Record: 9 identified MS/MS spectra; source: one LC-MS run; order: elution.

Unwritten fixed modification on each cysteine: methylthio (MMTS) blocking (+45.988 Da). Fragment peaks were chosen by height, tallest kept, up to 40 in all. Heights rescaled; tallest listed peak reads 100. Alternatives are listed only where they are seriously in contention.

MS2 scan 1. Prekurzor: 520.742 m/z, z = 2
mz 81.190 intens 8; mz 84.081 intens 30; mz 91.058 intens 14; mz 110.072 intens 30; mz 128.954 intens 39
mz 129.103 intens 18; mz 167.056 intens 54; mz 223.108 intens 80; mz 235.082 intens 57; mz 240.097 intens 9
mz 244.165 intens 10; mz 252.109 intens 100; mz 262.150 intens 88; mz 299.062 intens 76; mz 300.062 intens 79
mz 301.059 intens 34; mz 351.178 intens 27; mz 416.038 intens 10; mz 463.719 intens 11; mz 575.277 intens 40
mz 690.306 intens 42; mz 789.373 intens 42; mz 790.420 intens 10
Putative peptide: NHVDTPDSR (prob. 0.99)
Mods: none; Explained intensity: 48%
Identified fragments:
110.072 imm(H)
235.082 b2-NH3
252.109 b2
262.150 y2
351.178 b3
463.719 y8++
575.277 y5
690.306 y6
789.373 y7

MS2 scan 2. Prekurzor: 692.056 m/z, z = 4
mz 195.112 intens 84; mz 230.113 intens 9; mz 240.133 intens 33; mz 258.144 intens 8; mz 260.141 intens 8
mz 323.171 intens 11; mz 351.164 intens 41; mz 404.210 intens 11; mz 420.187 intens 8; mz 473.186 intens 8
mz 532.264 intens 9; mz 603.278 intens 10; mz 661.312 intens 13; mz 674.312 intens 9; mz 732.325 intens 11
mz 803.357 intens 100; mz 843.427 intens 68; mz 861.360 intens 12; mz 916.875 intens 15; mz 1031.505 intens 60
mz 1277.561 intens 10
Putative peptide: MKDDLEAIQSNNEEDDEKEQEQK (prob. 0.90)
Mods: none; Explained intensity: 40%
Identified fragments:
258.144 y2-NH3
260.141 b2
404.210 y3
473.186 int(DDLE)
532.264 y4
603.278 b5
661.312 y5
732.325 b6
803.357 b7
861.360 y14++
916.875 y15-NH3++
1277.561 y10

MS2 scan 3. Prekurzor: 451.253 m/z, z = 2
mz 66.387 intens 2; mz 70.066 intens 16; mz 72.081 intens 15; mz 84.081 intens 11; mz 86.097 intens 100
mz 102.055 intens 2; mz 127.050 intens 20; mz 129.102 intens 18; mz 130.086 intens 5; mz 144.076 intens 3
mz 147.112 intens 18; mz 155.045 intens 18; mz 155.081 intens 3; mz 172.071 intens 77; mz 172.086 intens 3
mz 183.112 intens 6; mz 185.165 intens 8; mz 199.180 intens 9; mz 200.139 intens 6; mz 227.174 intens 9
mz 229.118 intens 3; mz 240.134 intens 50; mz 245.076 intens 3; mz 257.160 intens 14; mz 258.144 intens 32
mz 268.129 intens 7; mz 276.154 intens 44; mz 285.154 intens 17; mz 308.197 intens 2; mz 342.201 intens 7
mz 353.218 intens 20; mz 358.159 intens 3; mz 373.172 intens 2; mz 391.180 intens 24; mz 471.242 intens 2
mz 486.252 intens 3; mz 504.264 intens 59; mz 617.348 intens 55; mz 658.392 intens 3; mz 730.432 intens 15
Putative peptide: GNILLDEK (prob. 0.99)
Mods: none; Explained intensity: 79%
Identified fragments:
84.081 imm(K-NH3)
86.097 imm(L/I)
102.055 imm(E)
129.102 y1-H2O
130.086 y1-NH3
144.076 a2
147.112 y1
155.045 b2-NH3
172.071 b2
199.180 int(IL-CO)
227.174 int(IL)
229.118 int(LD)
245.076 int(DE)
257.160 a3
258.144 y2-H2O
268.129 b3-NH3
276.154 y2
285.154 b3
342.201 int(LLD)
358.159 int(LDE)
373.172 y3-H2O
391.180 y3
471.242 int(LLDE)
486.252 y4-H2O
504.264 y4
617.348 y5
730.432 y6

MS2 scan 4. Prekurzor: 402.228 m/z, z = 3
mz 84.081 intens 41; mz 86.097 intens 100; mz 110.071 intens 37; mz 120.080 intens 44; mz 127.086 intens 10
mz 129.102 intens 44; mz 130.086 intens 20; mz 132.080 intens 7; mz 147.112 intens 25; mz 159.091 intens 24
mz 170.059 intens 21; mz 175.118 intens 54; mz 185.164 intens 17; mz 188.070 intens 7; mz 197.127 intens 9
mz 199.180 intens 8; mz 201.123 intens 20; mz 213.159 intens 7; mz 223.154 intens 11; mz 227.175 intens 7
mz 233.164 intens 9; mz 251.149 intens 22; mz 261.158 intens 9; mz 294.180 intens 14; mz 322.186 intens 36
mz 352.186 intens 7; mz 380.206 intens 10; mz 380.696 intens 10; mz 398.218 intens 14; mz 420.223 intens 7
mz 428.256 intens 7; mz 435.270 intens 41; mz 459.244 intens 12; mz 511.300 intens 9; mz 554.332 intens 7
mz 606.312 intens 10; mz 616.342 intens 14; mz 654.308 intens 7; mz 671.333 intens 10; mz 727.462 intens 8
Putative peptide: DLKAENVLFR (prob. 0.99)
Mods: none; Explained intensity: 52%
Identified fragments:
84.081 imm(K-NH3)
86.097 imm(L/I)
120.080 imm(F)
175.118 y1
185.164 int(VL-CO)
201.123 a2
213.159 int(VL)
233.164 int(LF-CO)
261.158 int(LF)
322.186 y2
380.206 y6-H2O++
435.270 y3
654.308 b6-NH3
671.333 b6

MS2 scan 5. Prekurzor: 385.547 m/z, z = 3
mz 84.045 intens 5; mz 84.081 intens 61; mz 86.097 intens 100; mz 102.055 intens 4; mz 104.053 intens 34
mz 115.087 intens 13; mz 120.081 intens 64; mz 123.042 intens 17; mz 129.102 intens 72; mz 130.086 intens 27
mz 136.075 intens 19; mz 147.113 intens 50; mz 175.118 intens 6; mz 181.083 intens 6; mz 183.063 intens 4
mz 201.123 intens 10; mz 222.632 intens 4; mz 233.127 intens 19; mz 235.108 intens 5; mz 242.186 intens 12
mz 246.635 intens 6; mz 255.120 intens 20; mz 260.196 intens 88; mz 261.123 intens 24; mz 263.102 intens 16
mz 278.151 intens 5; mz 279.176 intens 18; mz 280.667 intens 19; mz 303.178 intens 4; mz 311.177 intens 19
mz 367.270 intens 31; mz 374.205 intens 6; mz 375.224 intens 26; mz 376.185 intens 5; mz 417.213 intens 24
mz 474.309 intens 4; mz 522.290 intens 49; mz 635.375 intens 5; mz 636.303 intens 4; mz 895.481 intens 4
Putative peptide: MKPYLFDLK (prob. 0.99)
Mods: none; Explained intensity: 75%
Identified fragments:
84.081 imm(K-NH3)
86.097 imm(L/I)
104.053 imm(M)
120.081 imm(F)
129.102 y1-H2O
130.086 y1-NH3
136.075 imm(Y)
147.113 y1
233.127 int(PY-CO)
235.108 int(FD-CO)
242.186 y2-H2O
260.196 y2
261.123 int(PY)
263.102 int(FD)
374.205 int(PYL)
375.224 y3
376.185 int(LFD)
522.290 y4
635.375 y5
636.303 int(PYLFD)

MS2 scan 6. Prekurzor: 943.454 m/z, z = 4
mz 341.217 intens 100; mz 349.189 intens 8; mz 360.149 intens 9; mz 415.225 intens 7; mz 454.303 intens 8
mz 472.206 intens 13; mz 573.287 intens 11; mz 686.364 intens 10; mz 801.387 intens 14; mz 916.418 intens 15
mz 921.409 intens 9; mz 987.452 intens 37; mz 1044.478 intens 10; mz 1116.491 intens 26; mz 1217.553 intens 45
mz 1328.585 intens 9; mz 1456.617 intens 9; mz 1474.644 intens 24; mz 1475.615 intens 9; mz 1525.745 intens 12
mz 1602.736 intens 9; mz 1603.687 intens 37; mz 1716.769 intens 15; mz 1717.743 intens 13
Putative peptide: LVQIAEEESDKEIQDLDVIEEQTEADDLSHMAK (prob. 0.90)
Mods: none; Explained intensity: 81%
Identified fragments:
341.217 b3
349.189 y3
454.303 b4
472.206 int(QDLD)
573.287 y5
686.364 y6
801.387 y7
916.418 y8
987.452 y9
1116.491 y10
1217.553 y11
1328.585 y12-NH3
1474.644 y13
1603.687 y14
1716.769 y15

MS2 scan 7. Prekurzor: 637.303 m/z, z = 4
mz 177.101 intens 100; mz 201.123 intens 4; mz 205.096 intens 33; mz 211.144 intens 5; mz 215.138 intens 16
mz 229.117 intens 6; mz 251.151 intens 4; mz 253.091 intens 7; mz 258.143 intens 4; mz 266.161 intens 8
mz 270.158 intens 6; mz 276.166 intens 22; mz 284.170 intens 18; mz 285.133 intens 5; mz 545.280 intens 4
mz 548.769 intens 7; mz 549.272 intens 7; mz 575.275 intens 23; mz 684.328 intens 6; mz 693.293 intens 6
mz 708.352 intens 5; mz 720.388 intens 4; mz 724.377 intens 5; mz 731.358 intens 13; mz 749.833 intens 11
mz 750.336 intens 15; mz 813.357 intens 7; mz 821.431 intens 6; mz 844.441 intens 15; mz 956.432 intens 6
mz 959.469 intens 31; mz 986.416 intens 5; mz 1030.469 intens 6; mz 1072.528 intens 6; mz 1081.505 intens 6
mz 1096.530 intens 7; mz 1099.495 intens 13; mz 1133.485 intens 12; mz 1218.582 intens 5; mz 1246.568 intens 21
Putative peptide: GFLTDREYYSAFHDIWNFHK (prob. 0.90)
Mods: none; Explained intensity: 57%
Identified fragments:
177.101 a2
201.123 int(DI-CO)
205.096 b2
215.138 int(LT)
229.117 int(DI)
253.091 int(HD)
266.161 y2-H2O
284.170 y2
285.133 int(FH)
545.280 y4
548.769 y8++
549.272 y8++ iso1
731.358 y5
844.441 y6
959.469 y7
1096.530 y8

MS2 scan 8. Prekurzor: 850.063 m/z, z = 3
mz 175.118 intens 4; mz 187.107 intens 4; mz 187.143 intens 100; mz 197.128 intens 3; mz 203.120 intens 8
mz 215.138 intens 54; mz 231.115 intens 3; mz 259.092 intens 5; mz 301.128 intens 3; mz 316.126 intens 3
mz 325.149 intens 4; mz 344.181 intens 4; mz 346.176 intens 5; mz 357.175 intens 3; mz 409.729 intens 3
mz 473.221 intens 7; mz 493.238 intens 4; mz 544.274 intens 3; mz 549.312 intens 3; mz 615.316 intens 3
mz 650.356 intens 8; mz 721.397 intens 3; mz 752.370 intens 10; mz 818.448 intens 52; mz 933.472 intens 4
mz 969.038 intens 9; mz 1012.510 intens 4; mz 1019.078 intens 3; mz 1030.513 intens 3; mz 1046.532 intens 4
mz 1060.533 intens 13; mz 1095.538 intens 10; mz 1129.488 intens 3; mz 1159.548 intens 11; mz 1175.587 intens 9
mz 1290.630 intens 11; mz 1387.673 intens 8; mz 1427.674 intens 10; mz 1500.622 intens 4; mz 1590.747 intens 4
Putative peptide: TLMVNDDGSDLDIM(ox)FIHASFYK (prob. 0.90)
Mods: oxidation on M14; Explained intensity: 52%
Identified fragments:
187.143 a2
197.128 b2-H2O
203.120 int(MV-CO)
215.138 b2
231.115 int(MV)
346.176 b3
544.274 y4
615.316 y5
752.370 y6
1012.510 y8
1159.548 y9
1387.673 y11

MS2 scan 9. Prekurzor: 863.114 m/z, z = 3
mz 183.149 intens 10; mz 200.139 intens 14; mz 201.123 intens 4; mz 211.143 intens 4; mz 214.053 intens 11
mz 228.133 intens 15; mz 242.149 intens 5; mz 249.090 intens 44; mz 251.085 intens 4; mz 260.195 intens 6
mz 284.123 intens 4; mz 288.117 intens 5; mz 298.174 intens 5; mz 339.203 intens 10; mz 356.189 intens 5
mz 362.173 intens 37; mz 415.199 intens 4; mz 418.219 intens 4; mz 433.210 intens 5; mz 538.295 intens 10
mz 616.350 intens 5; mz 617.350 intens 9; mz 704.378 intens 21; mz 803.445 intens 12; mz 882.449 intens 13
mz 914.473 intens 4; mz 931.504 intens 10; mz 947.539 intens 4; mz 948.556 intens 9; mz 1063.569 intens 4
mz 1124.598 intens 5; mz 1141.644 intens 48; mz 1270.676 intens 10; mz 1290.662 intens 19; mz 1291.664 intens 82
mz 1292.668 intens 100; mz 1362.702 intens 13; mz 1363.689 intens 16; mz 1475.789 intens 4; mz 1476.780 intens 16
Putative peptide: NLQSILNSSSSWEPLQVSLEDIK (prob. 0.90)
Mods: none; Explained intensity: 29%
Identified fragments:
200.139 a2
228.133 b2
260.195 y2
339.203 int(PLQ)
356.189 b3
538.295 b5-H2O
617.350 y5
704.378 y6
803.445 y7
914.473 y8-NH3
931.504 y8
1124.598 y10-NH3
1141.644 y10
1270.676 y11

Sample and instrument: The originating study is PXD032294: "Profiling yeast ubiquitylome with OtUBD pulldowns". The material is from Saccharomyces cerevisiae. Sample details: material: whole cell lysate, affinity pulldown eluate; medium: YPD; time: mid-exponential phase. Proteins were cut into peptides with trypsin. Acquisition was done on Q Exactive.